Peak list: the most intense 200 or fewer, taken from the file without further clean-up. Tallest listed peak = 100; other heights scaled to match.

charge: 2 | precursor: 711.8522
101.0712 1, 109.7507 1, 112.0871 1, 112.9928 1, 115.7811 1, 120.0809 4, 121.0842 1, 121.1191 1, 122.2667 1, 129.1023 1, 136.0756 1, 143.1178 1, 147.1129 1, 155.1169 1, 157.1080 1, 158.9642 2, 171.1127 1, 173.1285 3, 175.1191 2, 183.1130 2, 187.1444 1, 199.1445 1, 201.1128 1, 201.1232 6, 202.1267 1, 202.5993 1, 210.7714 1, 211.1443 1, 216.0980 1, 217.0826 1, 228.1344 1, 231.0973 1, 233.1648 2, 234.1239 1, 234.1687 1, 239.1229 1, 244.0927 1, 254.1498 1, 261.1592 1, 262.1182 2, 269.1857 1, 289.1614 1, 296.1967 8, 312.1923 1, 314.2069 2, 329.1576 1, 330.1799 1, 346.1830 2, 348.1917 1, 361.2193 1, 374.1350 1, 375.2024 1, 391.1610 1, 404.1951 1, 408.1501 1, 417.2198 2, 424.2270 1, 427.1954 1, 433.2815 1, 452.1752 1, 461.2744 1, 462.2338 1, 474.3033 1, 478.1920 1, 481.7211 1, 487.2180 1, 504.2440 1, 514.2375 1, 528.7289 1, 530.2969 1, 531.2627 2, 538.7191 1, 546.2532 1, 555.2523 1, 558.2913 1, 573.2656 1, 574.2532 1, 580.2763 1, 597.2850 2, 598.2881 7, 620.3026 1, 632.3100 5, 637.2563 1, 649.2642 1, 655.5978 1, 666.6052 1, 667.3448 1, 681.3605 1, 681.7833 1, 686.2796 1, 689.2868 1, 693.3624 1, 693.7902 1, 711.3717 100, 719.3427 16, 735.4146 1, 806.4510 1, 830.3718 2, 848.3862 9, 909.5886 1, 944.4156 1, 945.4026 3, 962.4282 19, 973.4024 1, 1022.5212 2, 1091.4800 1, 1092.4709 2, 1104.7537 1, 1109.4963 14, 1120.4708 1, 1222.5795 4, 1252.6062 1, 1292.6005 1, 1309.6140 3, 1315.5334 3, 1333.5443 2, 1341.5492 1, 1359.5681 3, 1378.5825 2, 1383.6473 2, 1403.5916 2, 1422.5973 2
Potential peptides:
#1 ISLFNESTNAGNR (99%)
Mods: none
Chemical formula: C59H95N19O22
Precursor error: -0.0 ppm
Bond coverage: 12 of 12
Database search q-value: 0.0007
Termini: one end was not made by the enzyme
Residues whose order the peaks leave open: none
Peaks accounted for:
175.12: y1
289.16: y2
346.18: y3
417.22: y4
531.26: y5
632.31: y6
719.34: y7
848.39: y8
962.43: y9
481.72: y9(2+)
1109.50: y10
555.25: y10(2+)
1222.58: y11
1309.61: y12
201.12: b2
314.21: b3
461.27: b4
157.11: y1-H2O
329.16: y3-NH3
514.24: y5-NH3
830.37: y8-H2O
944.42: y9-H2O
945.40: y9-NH3
1091.48: y10-H2O
1092.47: y10-NH3
183.11: b2-H2O
296.20: b3-H2O
558.29: b5-NH3
173.13: a2
433.28: a4
216.10: internal TN
217.08: internal ES
233.16: internal LF-CO
234.12: internal FN-CO
244.09: internal NE
261.16: internal LF
262.12: internal FN
330.18: internal SLF-H2O
348.19: internal SLF
375.20: internal LFN
391.16: internal FNE
462.23: internal SLFN
478.19: internal FNES
504.24: internal LFNE
112.09: Imm-R-NH3
120.08: Imm-F
121.08: Imm-F M+1
202.13: b2 M+1
234.17: internal LF-CO M+1

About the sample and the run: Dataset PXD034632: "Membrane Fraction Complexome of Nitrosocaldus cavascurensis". This one is from Candidatus Nitrosocaldus cavascurensis. Recorded for this sample: material: cell membrane fraction; medium: freshwater medium with 1 mM ammonium chloride and 1 mM pyruvate; setting: bioreactor batch culture at 68 °C, pH 7.0; extract: n-dodecyl-beta-D-maltoside solubilized membrane proteins, blue-native PAGE gel bands. Proteins were cut into peptides with trypsin. The peptides were measured on Q Exactive HF. Fragments with a clear isotope pattern were recalculated as singly charged ions.